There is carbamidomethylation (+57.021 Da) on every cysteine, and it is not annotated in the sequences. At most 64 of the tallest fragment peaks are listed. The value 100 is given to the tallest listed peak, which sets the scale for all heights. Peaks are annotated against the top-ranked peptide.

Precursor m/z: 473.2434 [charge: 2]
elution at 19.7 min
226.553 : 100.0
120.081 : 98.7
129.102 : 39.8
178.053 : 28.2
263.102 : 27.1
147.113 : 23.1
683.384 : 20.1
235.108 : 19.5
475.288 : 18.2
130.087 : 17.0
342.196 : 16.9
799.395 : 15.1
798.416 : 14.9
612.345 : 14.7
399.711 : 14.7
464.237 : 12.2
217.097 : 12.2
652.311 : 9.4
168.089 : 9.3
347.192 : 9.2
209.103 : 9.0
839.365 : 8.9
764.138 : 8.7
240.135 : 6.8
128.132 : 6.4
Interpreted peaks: 147.113: y1; 347.192: y3; 475.288: y4; 612.345: y5; 683.384: y6; 342.196: y6^2+; 798.416: y7; 399.711: y7^2+; 263.102: b2; 129.102: y1-18; 130.087: y1-17; 652.311: b6-18; 235.108: a2; 464.237: p-18^2+; 209.103: int. AH; 120.081: immonium F
Peptide: FDAHKAEK
Match confidence: 99%
Chemical formula: C42H64N12O13; Precursor mass error: +0.7 ppm; Share of listed intensity explained: 65%; Protein match: Pyruvate, phosphate dikinase (SAMN02745226_00613, A0A1M7S7Q3); Cleavage: one end was not made by the enzyme

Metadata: Organism(s): Fervidobacterium gondwanense DSM 13020. Proteins extracted by bead-beating, short SDS-PAGE migration, single band excised, cysteine alkylation, trypsin digestion; peptides analysed on Orbitrap Exploris 480 in data-dependent mode; spectral counting quantification. Sample details: strain: DSM 13020; genome: CP126501. The peptides result from digestion with trypsin. Run on Orbitrap Exploris 480.